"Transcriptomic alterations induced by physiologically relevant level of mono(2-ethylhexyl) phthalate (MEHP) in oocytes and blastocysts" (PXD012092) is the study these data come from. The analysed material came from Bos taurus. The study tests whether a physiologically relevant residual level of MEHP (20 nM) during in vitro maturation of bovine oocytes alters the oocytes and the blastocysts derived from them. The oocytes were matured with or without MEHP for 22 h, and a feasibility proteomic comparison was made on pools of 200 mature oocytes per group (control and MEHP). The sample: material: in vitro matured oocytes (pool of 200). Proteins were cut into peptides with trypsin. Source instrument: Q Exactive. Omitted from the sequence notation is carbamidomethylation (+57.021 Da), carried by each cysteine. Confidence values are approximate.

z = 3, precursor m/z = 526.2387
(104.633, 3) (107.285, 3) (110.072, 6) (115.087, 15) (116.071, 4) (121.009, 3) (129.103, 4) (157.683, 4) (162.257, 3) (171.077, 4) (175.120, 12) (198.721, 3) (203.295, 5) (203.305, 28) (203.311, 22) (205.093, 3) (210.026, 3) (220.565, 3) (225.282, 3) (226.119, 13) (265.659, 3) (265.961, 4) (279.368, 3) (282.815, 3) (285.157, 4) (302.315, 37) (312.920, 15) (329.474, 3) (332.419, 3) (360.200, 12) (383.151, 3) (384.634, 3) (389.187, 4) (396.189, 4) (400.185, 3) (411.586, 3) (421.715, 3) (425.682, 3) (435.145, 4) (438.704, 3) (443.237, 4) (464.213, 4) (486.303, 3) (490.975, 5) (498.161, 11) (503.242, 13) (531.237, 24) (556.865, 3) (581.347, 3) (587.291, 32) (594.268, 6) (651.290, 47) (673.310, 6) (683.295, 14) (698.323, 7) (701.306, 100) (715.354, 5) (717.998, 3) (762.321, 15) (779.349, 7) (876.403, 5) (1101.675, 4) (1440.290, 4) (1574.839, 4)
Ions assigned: y1 +R (175.12); y3 +GQ (360.20); y5 +SM[+15.9949] (594.27); y6 +G (651.29); y7 +Q (779.35); y8 +P (876.40); y8(2+) (438.70); b5 (531.24); b7 +P[+15.9949]G (701.31); y4-CH4SO (443.24); y6-CH4SO (587.29); y7-CH4SO (715.35); y7-NH3 (762.32); b7-H2O (683.30); a5 (503.24); a7 (673.31); int P[+15.9949]G (171.08); int PQ (226.12); int P[+15.9949]GPQ (396.19)
Putative IDs:
1. GMRGEP[+15.9949]GPQGSM[+15.9949]GQR, 0.75
2. GM[+15.9949]RGEPGPQGSM[+15.9949]GQR, 0.20
The doubt is over which residue is modified.
Protein match: EMID1 protein (EMID1, A6QPG8); Taxon: Bos taurus; Precursor neutral mass: 1575.694 Da